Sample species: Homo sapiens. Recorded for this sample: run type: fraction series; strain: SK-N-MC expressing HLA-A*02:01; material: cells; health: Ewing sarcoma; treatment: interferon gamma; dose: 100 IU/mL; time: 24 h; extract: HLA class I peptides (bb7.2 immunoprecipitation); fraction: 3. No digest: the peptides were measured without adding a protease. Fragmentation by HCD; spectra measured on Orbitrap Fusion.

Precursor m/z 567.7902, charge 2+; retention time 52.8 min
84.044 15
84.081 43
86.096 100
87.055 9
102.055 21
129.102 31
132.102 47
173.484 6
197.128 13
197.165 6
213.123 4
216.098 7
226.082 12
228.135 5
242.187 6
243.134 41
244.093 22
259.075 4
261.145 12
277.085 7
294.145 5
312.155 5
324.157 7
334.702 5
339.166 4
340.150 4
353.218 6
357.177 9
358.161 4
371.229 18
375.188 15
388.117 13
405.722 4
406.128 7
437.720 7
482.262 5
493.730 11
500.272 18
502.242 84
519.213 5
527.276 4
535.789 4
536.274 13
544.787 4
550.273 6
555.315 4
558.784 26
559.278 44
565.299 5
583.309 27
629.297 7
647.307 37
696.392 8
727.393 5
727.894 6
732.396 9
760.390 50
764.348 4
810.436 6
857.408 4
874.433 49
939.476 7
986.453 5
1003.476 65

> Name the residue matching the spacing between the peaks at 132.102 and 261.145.
The peaks are 129.043 apart, matching glutamate (E) with residue mass 129.043.

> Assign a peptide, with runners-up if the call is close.
KLEEM(ox)INEL 99%

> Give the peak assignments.
immonium E-H2O: 84.044
immonium K-NH3: 84.081
immonium L/I: 86.096
immonium N: 87.055
immonium E: 102.055
y1: 132.102
internal NE-CO: 216.098
internal NE-H2O: 226.082
internal IN: 228.135
b2: 242.187
y2-H2O: 243.134
internal NE: 244.093
internal EM(ox)-H2O: 259.075
y2: 261.145
internal EM(ox): 277.085
b5^2+: 324.157
b3-H2O: 353.218
y3-H2O: 357.177
y3-NH3: 358.161
b3: 371.229
y3: 375.188
internal EEM(ox)-H2O: 388.117
internal EEM(ox): 406.128
b7^2+: 437.720
b4-H2O: 482.262
b8-NH3^2+: 493.730
b4: 500.272
b8^2+: 502.242
internal LEEM(ox): 519.213
precursor-CH4SO^2+: 535.789
precursor-H2O^2+: 558.784
precursor-NH3^2+: 559.278
b5-CH4SO: 583.309
b5-H2O: 629.297
b5: 647.307
b6-CH4SO: 696.392
a6: 732.396
b6: 760.390
y6: 764.348
b7-CH4SO: 810.436
b7-NH3: 857.408
b7: 874.433
b8-CH4SO: 939.476
b8-NH3: 986.453
b8: 1003.476

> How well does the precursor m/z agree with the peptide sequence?
The mass error is +1.8 ppm, as the calculated m/z is 567.7892.

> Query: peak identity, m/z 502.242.
It is b8^2+ at m/z 502.242: the first 8 residues (KLEEMINE), charge 2+.

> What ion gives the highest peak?
Ion immonium L/I is the peak at m/z 86.096: the immonium ion of leucine or isoleucine.

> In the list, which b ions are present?
b2, b3, b4, b5, b6, b7 and b8.